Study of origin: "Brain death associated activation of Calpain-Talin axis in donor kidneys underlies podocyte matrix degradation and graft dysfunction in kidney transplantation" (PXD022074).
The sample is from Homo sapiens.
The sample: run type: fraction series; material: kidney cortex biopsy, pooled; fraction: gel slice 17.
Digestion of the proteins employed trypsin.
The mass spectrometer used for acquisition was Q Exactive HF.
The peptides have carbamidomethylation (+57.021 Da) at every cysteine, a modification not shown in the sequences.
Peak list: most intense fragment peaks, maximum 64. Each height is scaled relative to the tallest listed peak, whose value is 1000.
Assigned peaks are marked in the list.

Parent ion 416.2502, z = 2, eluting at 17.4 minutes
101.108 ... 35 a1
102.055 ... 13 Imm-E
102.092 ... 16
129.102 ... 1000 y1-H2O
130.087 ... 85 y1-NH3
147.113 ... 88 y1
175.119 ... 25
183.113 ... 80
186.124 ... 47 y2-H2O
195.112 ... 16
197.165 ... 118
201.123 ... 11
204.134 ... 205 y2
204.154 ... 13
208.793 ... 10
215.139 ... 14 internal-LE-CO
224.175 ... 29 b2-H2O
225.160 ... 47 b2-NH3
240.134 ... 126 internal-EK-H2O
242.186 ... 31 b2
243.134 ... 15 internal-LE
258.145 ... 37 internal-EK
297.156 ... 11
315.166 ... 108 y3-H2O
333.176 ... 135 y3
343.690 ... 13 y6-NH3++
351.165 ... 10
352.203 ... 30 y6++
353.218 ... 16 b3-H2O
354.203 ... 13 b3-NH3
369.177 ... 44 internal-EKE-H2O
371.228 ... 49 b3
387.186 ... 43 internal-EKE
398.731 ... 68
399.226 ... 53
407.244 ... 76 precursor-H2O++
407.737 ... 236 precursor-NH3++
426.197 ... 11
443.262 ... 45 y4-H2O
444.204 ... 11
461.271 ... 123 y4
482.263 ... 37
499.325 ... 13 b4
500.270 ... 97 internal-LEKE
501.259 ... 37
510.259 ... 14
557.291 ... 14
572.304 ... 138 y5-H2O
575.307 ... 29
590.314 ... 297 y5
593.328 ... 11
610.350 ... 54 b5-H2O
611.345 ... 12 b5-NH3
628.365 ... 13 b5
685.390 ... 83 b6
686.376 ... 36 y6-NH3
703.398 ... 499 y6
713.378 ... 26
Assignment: KLEKEGK
Confidence: high
Molecular formula: C36H66N10O12 | Calculated monoisotopic mass: 830.4862 Da | Precursor mass error: -0.4 ppm | Matched intensity: 86% | Protein's organism: Homo sapiens | Observed mass: 830.486 Da | Residues the ladder does not order: none